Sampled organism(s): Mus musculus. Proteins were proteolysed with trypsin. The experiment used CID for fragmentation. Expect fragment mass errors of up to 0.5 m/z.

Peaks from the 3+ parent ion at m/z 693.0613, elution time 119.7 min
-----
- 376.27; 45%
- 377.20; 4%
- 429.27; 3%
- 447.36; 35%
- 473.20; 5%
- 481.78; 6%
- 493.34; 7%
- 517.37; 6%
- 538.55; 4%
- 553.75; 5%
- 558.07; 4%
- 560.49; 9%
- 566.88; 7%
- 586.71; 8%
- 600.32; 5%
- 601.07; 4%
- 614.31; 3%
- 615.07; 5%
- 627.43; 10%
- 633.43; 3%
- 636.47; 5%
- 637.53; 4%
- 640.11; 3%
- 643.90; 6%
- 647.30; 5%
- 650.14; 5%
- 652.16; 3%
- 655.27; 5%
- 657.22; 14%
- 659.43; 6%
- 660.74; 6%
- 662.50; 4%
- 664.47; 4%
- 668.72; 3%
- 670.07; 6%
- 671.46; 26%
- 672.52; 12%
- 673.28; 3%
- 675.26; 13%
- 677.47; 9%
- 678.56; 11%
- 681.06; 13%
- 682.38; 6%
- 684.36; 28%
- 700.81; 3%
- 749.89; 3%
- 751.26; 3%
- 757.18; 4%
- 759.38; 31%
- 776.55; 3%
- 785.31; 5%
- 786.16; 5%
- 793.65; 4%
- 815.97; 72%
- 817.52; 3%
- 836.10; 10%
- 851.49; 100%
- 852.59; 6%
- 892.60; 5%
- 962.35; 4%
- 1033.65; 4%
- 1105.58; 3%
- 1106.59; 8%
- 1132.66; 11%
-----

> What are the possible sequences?
- [+229.1629]-INDQYVAVQGAELAK[+229.1629]	secure

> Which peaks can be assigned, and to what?
y1: 376.27
y1 iso1: 377.20
y2: 447.36
y3: 560.49
y4-18: 671.46
y4-18 iso1: 672.52
b4-18: 682.38
b12(2+): 759.38
b13(2+): 815.97
y6: 817.52
b14(2+): 851.49
b7: 1033.65
b8: 1132.66

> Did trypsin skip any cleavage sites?
Zero missed sites.

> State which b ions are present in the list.
b7, b8, b12, b13 and b14.